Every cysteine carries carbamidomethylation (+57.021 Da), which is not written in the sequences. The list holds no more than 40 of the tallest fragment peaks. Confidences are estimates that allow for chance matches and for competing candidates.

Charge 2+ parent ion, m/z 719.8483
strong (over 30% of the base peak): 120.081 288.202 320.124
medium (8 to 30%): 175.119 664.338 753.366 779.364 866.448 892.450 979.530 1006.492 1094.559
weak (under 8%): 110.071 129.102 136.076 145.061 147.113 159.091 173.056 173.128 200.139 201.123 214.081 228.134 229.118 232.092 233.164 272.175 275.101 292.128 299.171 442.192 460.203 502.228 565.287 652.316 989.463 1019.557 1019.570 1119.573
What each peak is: 120.08 = imm(F), 145.06 = a2, 173.06 = b2, 175.12 = y1, 200.14 = int(IN-CO), 201.12 = int(ID-CO), 228.13 = int(IN), 229.12 = int(ID), 288.20 = y2, 292.13 = a3, 320.12 = b3, 664.34 = y5, 779.36 = y6, 892.45 = y7, 989.46 = y8-NH3, 1006.49 = y8, 1119.57 = y9
What it could be:
#1 DGFINIDFNDIR | 99%
PTMs: none
Molecular formula: C64H95N17O21
Error: -4.7 ppm
Share of listed intensity explained: 68%
Bonds covered: 8 of 11
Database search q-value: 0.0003
Measured neutral mass: 1437.682 Da

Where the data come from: Proteins were cut into peptides with trypsin. For these measurements the instrument was Q Exactive. Note that fragments of known charge are reported as if singly charged.